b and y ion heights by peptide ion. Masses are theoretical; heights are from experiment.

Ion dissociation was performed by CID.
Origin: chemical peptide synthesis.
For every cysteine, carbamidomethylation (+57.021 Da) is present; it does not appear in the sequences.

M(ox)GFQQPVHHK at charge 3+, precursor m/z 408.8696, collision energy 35
147.11 84 y1
205.06 165 b2
211.12 18 y3++
284.17 84 y2
309.18 752 y5++
352.13 221 b3
421.23 229 y3
437.24 302 y7++
471.22 61 b8++
480.19 160 b4
510.77 382 y8++
520.30 50 y4
539.28 652 y9++
539.75 999 b9++
608.25 206 b5
617.35 402 y5
705.30 20 b6
745.41 8 y6
804.37 16 b7
941.43 2 b8

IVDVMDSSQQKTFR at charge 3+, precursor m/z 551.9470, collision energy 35
175.12 2 y1
212.12 3 y3++
213.16 51 b2
276.17 3 y4++
322.19 1 y2
328.19 26 b3
340.20 1 y5++
404.23 6 y6++
423.24 5 y3
427.26 23 b4
447.74 7 y7++
491.26 27 y8++
558.30 1 b5
614.29 94 y10++
616.30 4 b11++
663.83 65 y11++
666.83 1 b12++
673.32 7 b6
679.39 3 y5
721.34 999 y12++
740.36 1 b13++
760.35 1 b7
770.87 35 y13++
807.45 2 y6
847.39 1 b8
894.48 1 y7
975.45 2 b9
981.51 1 y8
1096.54 1 y9

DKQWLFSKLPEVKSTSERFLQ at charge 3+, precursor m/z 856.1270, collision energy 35
244.13 14 b2
260.16 11 y2
282.17 3 y4++
336.18 7 b5++
346.69 2 y5++
372.19 81 b3
390.21 3 y6++
407.23 11 y3
453.23 12 b7++
484.25 9 y8++
517.28 4 b8++
548.29 59 y9++
558.27 75 b4
563.33 80 y4
573.82 28 b9++
597.83 284 y10++
622.35 14 b10++
662.35 35 y11++
671.35 170 b5
686.87 33 b11++
692.37 99 y5
710.88 512 y12++
736.40 175 b12++
767.42 216 y13++
779.40 195 y6
800.45 404 b13++
818.42 854 b6
831.46 71 y14++
874.98 316 y15++
880.45 261 y7
894.49 82 b15++
905.45 52 b7
938.00 38 b16++
948.51 784 y16++
967.48 999 y8
1002.53 64 b17++
1005.06 646 y17++
1033.55 110 b8
1080.58 117 b18++
1095.58 268 y9
1098.10 989 y18++
1146.63 218 b9
1154.11 286 b19++
1162.13 322 y19++
1194.65 94 y10
1210.65 343 b20++
1226.17 3 y20++
1243.68 9 b10
1323.69 20 y11
1372.73 116 b11
1420.74 223 y12
1471.79 54 b12
1533.83 26 y13
1599.89 2 b13
1661.92 3 y14
1686.92 1 b14
1748.95 5 y15
1896.02 2 y16

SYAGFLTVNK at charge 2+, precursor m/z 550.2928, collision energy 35
251.10 297 b2
261.16 53 y2
322.14 138 b3
360.22 71 y3
361.22 43 y6++
379.16 46 b4
425.25 62 y8++
461.27 282 y4
506.78 20 y9++
526.23 120 b5
574.36 279 y5
639.31 137 b6
721.42 127 y6
740.36 48 b7
778.45 467 y7
839.43 26 b8
849.48 999 y8
953.47 37 b9
1012.55 2 y9

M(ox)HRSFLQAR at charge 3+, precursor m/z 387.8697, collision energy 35
123.58 3 y2++
143.05 22 b2++
175.12 166 y1
187.61 40 y3++
221.10 101 b3++
244.15 67 y4++
246.16 136 y2
264.62 61 b4++
285.10 81 b2
317.69 115 y5++
338.16 276 b5++
361.20 999 y6++
374.21 525 y3
394.70 58 b6++
439.25 465 y7++
441.20 86 b3
458.73 108 b7++
487.30 250 y4
494.25 64 b8++
507.78 270 y8++
528.23 38 b4
634.37 65 y5
675.30 50 b5
721.40 31 y6
788.39 12 b6
916.45 2 b7

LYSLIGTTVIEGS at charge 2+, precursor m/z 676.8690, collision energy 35
277.15 55 b2
292.11 134 y3
364.19 47 b3
405.20 186 y4
477.27 101 b4
504.27 327 y5
590.35 821 b5
605.31 921 y6
647.38 118 b6
706.36 71 y7
748.42 664 b7
763.38 999 y8
849.47 182 b8
876.47 244 y9
948.54 170 b9
989.55 39 y10
1061.62 275 b10
1076.58 66 y11
1190.67 206 b11
1239.65 11 y12
1247.69 25 b12

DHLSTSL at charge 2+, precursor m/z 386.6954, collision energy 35
132.10 319 y1
219.13 172 y2
227.11 28 b4++
253.09 52 b2
320.18 104 y3
321.15 78 b6++
329.18 39 y6++
366.18 32 b3
407.21 14 y4
453.21 61 b4
520.30 27 y5
554.26 153 b5
641.29 999 b6
657.36 3 y6